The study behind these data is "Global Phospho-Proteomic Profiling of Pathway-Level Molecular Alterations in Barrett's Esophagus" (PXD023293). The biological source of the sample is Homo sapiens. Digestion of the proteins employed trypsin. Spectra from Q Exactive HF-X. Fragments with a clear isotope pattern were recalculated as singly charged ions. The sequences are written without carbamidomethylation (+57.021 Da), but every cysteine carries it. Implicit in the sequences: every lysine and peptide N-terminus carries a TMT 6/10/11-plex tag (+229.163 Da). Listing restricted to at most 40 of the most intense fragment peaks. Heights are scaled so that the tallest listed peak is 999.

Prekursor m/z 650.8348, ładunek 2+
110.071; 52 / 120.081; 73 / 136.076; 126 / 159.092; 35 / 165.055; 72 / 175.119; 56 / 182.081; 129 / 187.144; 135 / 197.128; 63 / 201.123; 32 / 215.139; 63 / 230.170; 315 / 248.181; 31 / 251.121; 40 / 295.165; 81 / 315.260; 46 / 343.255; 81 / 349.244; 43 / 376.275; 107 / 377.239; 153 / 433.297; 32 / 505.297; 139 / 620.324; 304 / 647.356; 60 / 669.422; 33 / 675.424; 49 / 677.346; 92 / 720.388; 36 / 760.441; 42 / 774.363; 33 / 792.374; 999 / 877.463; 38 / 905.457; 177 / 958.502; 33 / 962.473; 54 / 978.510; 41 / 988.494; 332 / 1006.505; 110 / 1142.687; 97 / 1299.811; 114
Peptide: FQDGDLTLY (confidence 0.99)
PTMs: only the fixed ones
Calculated mass: 1299.6550 Da
Precursor mass error: +0.1 ppm
Bonds covered: 8 of 8
Organism: Homo sapiens
Measured neutral mass: 1299.655 Da
Residues whose order the peaks leave open: none
Marked peaks: 120.081 = immonium F, 136.076 = immonium Y, 182.081 = y_1, 187.144 = internal-LT-CO, 197.128 = internal-LT-H2O, 215.139 = internal-LT, 230.170 = cleaved tag, 295.165 = y_2, 349.244 = a_1, 377.239 = b_1, 505.297 = b_2, 620.324 = b_3, 677.346 = b_4, 774.363 = b_5-H2O, 792.374 = b_5, 877.463 = a_6, 905.457 = b_6, 978.510 = a_7, 988.494 = b_7-H2O, 1006.505 = b_7